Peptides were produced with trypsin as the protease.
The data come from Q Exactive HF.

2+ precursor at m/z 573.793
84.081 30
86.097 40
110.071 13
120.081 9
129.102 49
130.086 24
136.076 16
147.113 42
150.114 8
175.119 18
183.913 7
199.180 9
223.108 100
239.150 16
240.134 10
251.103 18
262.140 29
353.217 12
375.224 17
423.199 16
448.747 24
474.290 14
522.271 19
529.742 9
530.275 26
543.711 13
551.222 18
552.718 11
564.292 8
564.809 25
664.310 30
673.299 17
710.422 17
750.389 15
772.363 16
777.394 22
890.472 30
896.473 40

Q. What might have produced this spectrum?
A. SYGEHVVLDK, probability 0.99

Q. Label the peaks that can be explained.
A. 147.113 -> y1 | 262.140 -> y2 | 375.224 -> y3 | 474.290 -> y4 | 710.422 -> y6 | 896.473 -> y8 | 448.747 -> y8++ | 530.275 -> y9++ | 251.103 -> b2 | 673.299 -> b6 | 772.363 -> b7 | 129.102 -> y1-H2O | 130.086 -> y1-NH3 | 223.108 -> a2 | 423.199 -> int(GEHV) | 84.081 -> imm(K-NH3) | 86.097 -> imm(L/I) | 110.071 -> imm(H) | 136.076 -> imm(Y)
Likely also present: QKLLIEC[Carbamidomethyl]SR (2+), giving 175.119 -> y1 | 551.222 -> y4 | 664.310 -> y5 | 777.394 -> y6 | 890.472 -> y7